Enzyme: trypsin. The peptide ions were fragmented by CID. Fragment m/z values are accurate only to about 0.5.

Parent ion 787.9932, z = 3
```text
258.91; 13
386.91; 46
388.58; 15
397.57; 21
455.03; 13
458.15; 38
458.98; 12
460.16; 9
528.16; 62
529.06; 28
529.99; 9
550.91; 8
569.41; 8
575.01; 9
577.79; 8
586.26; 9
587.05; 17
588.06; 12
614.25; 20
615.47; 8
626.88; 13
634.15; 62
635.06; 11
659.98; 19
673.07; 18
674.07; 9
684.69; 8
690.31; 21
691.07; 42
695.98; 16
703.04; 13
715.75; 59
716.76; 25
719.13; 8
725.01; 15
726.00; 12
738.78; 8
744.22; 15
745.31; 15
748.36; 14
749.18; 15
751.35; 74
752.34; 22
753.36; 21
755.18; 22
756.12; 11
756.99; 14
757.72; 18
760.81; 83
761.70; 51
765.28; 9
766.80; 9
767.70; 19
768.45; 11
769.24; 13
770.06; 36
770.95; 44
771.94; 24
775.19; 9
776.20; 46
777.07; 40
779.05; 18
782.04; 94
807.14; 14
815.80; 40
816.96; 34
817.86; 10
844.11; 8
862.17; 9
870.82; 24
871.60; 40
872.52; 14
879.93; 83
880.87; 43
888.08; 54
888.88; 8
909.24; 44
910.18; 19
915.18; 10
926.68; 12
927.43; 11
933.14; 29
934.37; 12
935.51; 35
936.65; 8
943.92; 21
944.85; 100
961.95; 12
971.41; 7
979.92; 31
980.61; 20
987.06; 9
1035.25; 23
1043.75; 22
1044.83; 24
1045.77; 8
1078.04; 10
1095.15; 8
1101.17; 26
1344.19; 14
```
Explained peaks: y5 at 528.16; y8 +DEH at 909.24; y11++ +NED at 634.15; y12++ +Y at 715.75; y13++ +A at 751.35; y14++ +E at 815.80; y15++ +Q at 879.93; y16++ +E at 944.85; y17++ +A at 979.92; b5-H2O at 586.26; p-H2O+++ at 782.04; y5 M+1 at 529.06; y8 M+1 at 910.18
Proposed peptides:
1. QM(ox)QAEQEAYNEDDEHPGAQR, 99%
Mods: oxidation on M2
Molecular formula: C94H140N30O40S
Calculated monoisotopic mass: 2360.9564 Da
Intensity explained: 30%